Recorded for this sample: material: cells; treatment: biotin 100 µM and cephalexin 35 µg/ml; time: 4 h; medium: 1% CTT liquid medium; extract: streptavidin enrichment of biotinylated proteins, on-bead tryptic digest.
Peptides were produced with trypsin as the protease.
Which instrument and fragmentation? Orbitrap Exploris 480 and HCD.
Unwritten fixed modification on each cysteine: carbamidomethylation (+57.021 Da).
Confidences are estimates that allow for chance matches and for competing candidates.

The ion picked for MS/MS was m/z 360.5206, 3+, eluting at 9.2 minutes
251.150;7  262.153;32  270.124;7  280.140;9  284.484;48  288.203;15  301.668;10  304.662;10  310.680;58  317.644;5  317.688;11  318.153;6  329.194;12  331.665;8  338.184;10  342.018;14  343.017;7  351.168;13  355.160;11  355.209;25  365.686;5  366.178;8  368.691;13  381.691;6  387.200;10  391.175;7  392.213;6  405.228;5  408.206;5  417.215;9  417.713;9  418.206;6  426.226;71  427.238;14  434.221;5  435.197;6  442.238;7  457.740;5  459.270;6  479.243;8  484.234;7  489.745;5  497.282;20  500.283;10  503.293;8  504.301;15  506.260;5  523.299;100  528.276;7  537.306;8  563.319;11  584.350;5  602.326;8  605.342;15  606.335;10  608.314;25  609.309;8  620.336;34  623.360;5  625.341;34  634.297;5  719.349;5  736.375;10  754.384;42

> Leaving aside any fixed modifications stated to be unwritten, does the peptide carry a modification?
No, none to report.

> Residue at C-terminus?
That is lysine (K).

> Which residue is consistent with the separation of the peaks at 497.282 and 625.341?
Gap of 128.059 observed, consistent with residue mass 128.059 for glutamine (Q).

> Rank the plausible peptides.
1. LDPEQAAHAK (99%)

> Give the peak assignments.
AAH internal 280.140 | y8³⁺ 284.484 | y6-NH3²⁺ 304.662 | y3-NH3 338.184 | PEQ internal 355.160 | y3 355.209 | y7-H2O²⁺ 368.691 | y8-H2O²⁺ 417.215 | y8-NH3²⁺ 417.713 | y8²⁺ 426.226 | y5 497.282 | y6-NH3 608.314 | y6 625.341 | PEQAAH internal 634.297 | y7-H2O 736.375 | y7 754.384